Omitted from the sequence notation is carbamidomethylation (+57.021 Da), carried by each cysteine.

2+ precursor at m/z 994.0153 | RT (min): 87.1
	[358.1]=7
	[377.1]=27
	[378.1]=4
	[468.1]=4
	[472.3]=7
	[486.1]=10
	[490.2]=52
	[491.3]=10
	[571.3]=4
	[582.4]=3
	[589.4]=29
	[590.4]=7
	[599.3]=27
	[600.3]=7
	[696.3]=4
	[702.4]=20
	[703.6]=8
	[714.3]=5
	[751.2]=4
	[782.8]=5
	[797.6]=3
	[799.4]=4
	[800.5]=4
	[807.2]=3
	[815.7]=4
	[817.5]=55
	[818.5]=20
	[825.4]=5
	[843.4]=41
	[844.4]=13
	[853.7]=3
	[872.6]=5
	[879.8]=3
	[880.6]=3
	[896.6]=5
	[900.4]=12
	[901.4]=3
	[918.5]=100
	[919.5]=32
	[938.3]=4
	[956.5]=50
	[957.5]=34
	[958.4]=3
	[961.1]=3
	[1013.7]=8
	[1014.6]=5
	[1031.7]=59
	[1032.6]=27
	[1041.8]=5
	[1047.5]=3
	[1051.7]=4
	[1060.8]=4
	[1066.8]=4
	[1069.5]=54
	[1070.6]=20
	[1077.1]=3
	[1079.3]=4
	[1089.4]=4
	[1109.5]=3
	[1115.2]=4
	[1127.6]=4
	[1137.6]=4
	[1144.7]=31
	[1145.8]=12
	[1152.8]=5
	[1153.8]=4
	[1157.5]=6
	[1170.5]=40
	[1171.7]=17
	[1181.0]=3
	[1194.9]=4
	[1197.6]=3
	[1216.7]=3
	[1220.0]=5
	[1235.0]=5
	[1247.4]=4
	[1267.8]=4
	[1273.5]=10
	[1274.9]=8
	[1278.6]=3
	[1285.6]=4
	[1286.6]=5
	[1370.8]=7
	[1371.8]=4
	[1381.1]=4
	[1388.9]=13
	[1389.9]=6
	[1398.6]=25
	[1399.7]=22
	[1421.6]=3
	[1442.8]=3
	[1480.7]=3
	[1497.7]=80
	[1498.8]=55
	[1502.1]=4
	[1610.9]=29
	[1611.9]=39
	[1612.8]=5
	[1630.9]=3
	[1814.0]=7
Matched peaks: 377.1 (y3), 490.2 (y4), 589.4 (y5), 702.4 (y6), 817.5 (y7), 918.5 (y8), 1031.7 (y9), 1144.7 (y10), 1273.5 (y11), 1388.9 (y12), 358.1 (b3), 486.1 (b4), 599.3 (b5), 714.3 (b6), 843.4 (b7), 956.5 (b8), 1069.5 (b9), 1170.5 (b10), 1285.6 (b11), 1398.6 (b12), 1497.7 (b13), 1610.9 (b14), 472.3 (y4-H2O), 799.4 (y7-H2O), 900.4 (y8-H2O), 1013.7 (y9-H2O), 1127.6 (y10-NH3), 468.1 (b4-H2O), 582.4 (b5-NH3), 696.3 (b6-H2O), 825.4 (b7-H2O), 938.3 (b8-H2O), 1480.7 (b13-NH3), 378.1 (y3 13C), 491.3 (y4 13C), 590.4 (y5 13C), 600.3 (b5 13C), 703.6 (y6 13C), 818.5 (y7 13C), 844.4 (b7 13C), 901.4 (y8-H2O 13C), 919.5 (y8 13C), 957.5 (b8 13C), 1032.6 (y9 13C), 1070.6 (b9 13C), 1145.8 (y10 13C), 1171.7 (b10 13C), 1389.9 (y12 13C), 1399.7 (b12 13C), 1498.8 (b13 13C)
Suggested sequence: [Formyl]-SLEQLDELITDLVIDSR
Confidence: 0.90
Modifications: formylation on the N-terminus | Formula: C85H143N21O33 | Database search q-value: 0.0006 | Precursor neutral mass: 1986.016 Da | Order not shown by the fragments: S1-E3, D15-R17

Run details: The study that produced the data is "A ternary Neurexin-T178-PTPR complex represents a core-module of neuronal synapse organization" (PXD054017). Species in the dataset: Mus musculus and Rattus norvegicus. The sample: material: brain membrane fraction; treatment: affinity purification with anti-RTN4R; method: Orbitrap Elite, CID top10. Protease for the digest: trypsin. Fragments were measured at unit resolution, so match them within 0.5 m/z.